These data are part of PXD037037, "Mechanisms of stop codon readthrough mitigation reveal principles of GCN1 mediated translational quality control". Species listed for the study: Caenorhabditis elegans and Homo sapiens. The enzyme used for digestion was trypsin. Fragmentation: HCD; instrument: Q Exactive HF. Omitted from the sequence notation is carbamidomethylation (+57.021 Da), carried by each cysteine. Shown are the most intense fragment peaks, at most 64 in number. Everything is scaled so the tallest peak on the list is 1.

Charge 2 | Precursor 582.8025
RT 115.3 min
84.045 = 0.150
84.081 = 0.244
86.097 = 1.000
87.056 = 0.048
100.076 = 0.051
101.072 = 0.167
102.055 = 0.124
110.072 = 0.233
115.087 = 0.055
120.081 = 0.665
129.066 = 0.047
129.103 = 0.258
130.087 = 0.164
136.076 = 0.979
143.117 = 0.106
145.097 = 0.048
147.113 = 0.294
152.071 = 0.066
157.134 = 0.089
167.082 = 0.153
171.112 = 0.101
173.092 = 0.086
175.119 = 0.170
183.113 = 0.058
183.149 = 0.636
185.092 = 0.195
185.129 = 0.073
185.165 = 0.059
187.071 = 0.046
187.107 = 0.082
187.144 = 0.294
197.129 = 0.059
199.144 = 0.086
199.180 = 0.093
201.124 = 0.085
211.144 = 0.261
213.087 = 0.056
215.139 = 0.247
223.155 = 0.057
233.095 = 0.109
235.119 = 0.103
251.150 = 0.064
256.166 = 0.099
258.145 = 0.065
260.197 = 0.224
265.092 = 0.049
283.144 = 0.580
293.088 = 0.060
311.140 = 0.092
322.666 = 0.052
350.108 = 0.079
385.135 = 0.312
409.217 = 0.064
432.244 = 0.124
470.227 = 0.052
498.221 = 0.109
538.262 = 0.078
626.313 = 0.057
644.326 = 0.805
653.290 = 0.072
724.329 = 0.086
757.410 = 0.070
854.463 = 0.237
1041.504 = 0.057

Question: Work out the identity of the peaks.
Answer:
- 84.081: imm. K-NH3
- 86.097: imm. L/I
- 120.081: imm. F
- 129.103: y(1)-H2O
- 130.087: y(1)-NH3
- 136.076: imm. Y
- 147.113: y(1)
- 183.149: internal PL-CO
- 185.092: internal PD-CO
- 211.144: internal PL
- 213.087: internal PD
- 260.197: y(2)
- 283.144: a(2)
- 311.140: b(2)
- 322.666: y(6)++
- 385.135: internal PDGD
- 432.244: y(4)
- 498.221: internal PDGDL
- 626.313: y(6)-H2O
- 644.326: y(6)
- 757.410: y(7)
- 854.463: y(8)

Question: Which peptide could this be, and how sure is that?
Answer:
#1 YFPLPDGDLK	99%

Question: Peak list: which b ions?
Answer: b2.

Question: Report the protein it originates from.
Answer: CAAX prenyl protease 1 homolog (fce-1, Q9XVE5, Caenorhabditis elegans), residues 202 to 211.

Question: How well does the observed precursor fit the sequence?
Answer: Computed m/z 582.8004, giving +3.6 ppm error.

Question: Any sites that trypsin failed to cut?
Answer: None.